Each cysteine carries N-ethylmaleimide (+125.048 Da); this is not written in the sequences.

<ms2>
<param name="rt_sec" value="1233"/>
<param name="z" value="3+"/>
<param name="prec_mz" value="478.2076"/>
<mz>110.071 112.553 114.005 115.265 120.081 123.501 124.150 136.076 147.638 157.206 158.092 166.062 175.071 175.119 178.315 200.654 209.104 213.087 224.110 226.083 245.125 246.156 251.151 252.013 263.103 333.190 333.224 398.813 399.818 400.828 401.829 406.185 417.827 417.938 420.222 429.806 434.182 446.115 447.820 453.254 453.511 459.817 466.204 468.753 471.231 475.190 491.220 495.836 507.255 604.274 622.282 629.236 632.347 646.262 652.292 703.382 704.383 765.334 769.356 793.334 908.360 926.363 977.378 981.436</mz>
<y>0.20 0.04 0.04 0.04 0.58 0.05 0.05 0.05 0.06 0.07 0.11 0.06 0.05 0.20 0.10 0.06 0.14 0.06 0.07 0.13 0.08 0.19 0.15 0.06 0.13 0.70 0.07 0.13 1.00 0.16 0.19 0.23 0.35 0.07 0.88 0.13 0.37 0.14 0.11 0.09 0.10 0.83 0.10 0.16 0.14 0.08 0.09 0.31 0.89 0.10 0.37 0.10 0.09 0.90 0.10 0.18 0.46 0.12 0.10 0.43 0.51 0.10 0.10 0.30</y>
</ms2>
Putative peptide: ENAHPDFDSSSAR [near certain]
Modifications: none
Formula: C58H85N19O24
Precursor error: -0.4 ppm
Share of listed intensity explained: 55%
Bond coverage: 9 of 12
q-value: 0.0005
Source protein: Golgi-body localization protein domain-domain containing protein (FGENESH: predicted gene_14.17, A0A0K3CTQ6)
Position in protein: 2224-2236
Stretches of unproven order: N2-H4, P5-D6
Peak identities:
175.119	y1
246.156	y2
333.190	y3
420.222	y4
507.255	y5
622.282	y6
769.356	y7
981.436	y9
491.220	y9^2+
652.292	y12^2+
926.363	b8
158.092	y1-17
245.125	y5-18^2+
604.274	y6-18
226.083	b2-18
434.182	b4-18
646.262	b6-18
793.334	b7-18
908.360	b8-18
175.071	internal SS
209.104	internal AH
213.087	internal PD
263.103	internal DF
110.071	immonium H
120.081	immonium F

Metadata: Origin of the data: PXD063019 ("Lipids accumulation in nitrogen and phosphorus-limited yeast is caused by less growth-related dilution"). The study's record names Yarrowia lipolytica and Rhodotorula toruloides. Sample conditions: strain: IFO0880; material: cells; method: label-free data-dependent acquisition, Orbitrap Fusion Lumos. The digestion used trypsin. Precursor fragmentation: HCD.